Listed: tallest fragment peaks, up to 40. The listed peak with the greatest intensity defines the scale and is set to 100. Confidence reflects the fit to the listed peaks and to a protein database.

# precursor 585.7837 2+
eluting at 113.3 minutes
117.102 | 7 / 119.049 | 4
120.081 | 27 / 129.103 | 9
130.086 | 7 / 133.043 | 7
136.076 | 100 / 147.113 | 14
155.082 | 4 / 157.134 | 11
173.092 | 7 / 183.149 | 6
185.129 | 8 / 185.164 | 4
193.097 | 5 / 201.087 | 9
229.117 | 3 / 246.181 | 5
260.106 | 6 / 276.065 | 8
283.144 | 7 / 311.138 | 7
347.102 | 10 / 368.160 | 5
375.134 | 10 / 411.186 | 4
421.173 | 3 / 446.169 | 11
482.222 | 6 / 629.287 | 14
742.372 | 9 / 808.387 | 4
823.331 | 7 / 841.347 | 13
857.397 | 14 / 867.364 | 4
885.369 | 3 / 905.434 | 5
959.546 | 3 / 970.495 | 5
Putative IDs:
- EALDLFC[Carbamidomethyl]FR (confidence 99%)
Precursor error: -0.9 ppm
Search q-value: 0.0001
Stretches of unproven order: E1-A2, C7-R9
Annotation: 120.081 imm(F), 133.043 imm(C(cam)), 173.092 a2, 201.087 b2, 411.186 b4-H2O, 482.222 y3, 629.287 y4, 742.372 y5, 857.397 y6

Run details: enzyme=trypsin. Fragmentation was carried out by HCD, with Orbitrap Exploris 480 as the instrument.